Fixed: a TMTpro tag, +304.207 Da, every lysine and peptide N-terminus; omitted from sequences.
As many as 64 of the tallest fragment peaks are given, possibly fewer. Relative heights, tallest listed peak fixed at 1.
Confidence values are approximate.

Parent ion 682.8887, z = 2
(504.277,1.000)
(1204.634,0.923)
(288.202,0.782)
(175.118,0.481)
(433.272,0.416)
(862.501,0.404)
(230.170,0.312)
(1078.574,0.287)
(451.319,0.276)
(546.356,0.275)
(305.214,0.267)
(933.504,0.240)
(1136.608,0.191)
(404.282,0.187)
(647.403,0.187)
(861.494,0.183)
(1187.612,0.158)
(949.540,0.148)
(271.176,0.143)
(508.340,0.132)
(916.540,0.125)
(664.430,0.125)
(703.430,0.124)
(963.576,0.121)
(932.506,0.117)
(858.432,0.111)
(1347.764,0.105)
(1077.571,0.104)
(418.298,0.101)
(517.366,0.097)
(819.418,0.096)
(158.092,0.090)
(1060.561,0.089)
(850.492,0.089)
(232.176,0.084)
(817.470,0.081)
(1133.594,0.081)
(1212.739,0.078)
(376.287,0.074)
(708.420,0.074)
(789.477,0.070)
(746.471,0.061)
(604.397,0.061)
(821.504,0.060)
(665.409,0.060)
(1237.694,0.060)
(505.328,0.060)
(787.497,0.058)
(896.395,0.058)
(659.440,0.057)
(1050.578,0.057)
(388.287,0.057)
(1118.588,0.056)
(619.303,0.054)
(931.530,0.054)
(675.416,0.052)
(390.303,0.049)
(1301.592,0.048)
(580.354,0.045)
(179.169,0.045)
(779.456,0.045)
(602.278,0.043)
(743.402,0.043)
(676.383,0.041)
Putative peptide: QITVDSELR
How sure: 0.99
PTMs: only the fixed ones
Elemental formula: C52[13C]7H102N14[15N]2O20
Error: -0.2 ppm
Share of listed intensity explained: 42%
Observed mass: 1363.763 Da
Order not fixed by the main ion series: S6-E7
Fragment ions:
(504.277,1.000) y4
(1204.634,0.923) unknown
(288.202,0.782) y2
(175.118,0.481) y1
(433.272,0.416) b1
(862.501,0.404) unknown
(230.170,0.312) unknown
(1078.574,0.287) unknown
(451.319,0.276) unknown
(546.356,0.275) b2
(305.214,0.267) whole tag
(933.504,0.240) unknown
(1136.608,0.191) unknown
(404.282,0.187) unknown
(647.403,0.187) b3
(861.494,0.183) b5
(1187.612,0.158) unknown
(949.540,0.148) unknown
(271.176,0.143) y2-NH3
(508.340,0.132) unknown
(916.540,0.125) unknown
(664.430,0.125) unknown
(703.430,0.124) unknown
(963.576,0.121) unknown
(932.506,0.117) y8
(858.432,0.111) unknown
(1347.764,0.105) unknown
(1077.571,0.104) b7
(418.298,0.101) unknown
(517.366,0.097) unknown
(819.418,0.096) y7
(158.092,0.090) y1-NH3
(1060.561,0.089) unknown
(850.492,0.089) unknown
(232.176,0.084) unknown
(817.470,0.081) unknown
(1133.594,0.081) unknown
(1212.739,0.078) unknown
(376.287,0.074) unknown
(708.420,0.074) unknown
(789.477,0.070) unknown
(746.471,0.061) b4
(604.397,0.061) unknown
(821.504,0.060) unknown
(665.409,0.060) unknown
(1237.694,0.060) unknown
(505.328,0.060) unknown
(787.497,0.058) unknown
(896.395,0.058) unknown
(659.440,0.057) unknown
(1050.578,0.057) unknown
(388.287,0.057) unknown
(1118.588,0.056) unknown
(619.303,0.054) y5
(931.530,0.054) unknown
(675.416,0.052) unknown
(390.303,0.049) unknown
(1301.592,0.048) unknown
(580.354,0.045) unknown
(179.169,0.045) unknown
(779.456,0.045) unknown
(602.278,0.043) y5-NH3
(743.402,0.043) unknown
(676.383,0.041) unknown

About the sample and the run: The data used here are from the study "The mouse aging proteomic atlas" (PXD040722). Taxon: Mus musculus. Conditions of this sample: strain: C57BL/6J; genotype: wild type; mixed in run: ages 6, 15, 24 and 30 months. Enzyme: trypsin. Data acquired on Orbitrap Fusion Lumos.